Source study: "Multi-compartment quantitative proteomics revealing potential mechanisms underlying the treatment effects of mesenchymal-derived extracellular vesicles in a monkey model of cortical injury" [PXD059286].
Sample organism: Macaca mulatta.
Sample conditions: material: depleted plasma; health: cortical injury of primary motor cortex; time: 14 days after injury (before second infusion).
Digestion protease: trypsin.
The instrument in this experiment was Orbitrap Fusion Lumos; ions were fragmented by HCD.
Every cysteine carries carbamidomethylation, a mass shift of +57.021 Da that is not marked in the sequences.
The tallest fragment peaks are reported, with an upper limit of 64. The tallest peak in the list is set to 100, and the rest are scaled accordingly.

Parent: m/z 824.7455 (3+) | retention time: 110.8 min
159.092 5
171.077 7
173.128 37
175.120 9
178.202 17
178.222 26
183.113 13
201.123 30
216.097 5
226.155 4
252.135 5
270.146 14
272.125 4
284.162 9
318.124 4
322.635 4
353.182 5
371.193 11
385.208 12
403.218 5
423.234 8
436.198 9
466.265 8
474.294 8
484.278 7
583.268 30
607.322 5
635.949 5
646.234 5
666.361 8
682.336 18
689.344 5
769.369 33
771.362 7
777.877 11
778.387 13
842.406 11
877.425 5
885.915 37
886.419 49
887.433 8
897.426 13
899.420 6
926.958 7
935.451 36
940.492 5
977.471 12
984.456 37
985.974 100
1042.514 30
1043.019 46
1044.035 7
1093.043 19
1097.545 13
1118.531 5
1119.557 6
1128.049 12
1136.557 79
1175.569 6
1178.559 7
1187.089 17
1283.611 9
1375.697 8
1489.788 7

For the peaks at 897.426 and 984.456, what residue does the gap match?
The peaks are 87.030 apart, matching serine (S) with residue mass 87.032.

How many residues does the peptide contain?
Number of residues: 21.

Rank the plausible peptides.
VTSTLTVSERDWLSQSVFTCR, 99%

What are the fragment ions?
y16++ at 985.974; y19++ at 1136.557; y14++ isotope at 886.419; y17++ isotope at 1043.019; y14++ at 885.915; a2 at 173.128; y8 at 984.456; y15++ at 935.451; y6 at 769.369; y4 at 583.268; b2 at 201.123; y17++ at 1042.514; y18++ at 1093.043; y5 at 682.336; y20++ at 1187.089; b3-H2O at 270.146; b2-H2O at 183.113; y7 at 897.426; y9 at 1097.545; y16-NH3++ at 977.471; y19-NH3++ at 1128.049; b4-H2O at 371.193; y12++ at 777.877; y13++ at 842.406; y3 at 436.198; y10 at 1283.611; y1 at 175.120; b16-NH3++ at 887.433; b12 at 1375.697; b5-H2O at 484.278; y20-NH3++ at 1178.559; imm(W) at 159.092; int(SQ) at 216.097; int(TSTL) at 403.218; y2-NH3 at 318.124

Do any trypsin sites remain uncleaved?
Number missed: 1, directly after R10.

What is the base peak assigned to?
The identity of the m/z 985.974 peak is y16++: the last 16 residues (TVSERDWLSQSVFTCR), charge 2+.

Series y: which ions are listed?
y1, y3, y4, y5, y6, y7, y8, y9, y10, y12, y13, y14, y15, y16, y17, y18, y19 and y20.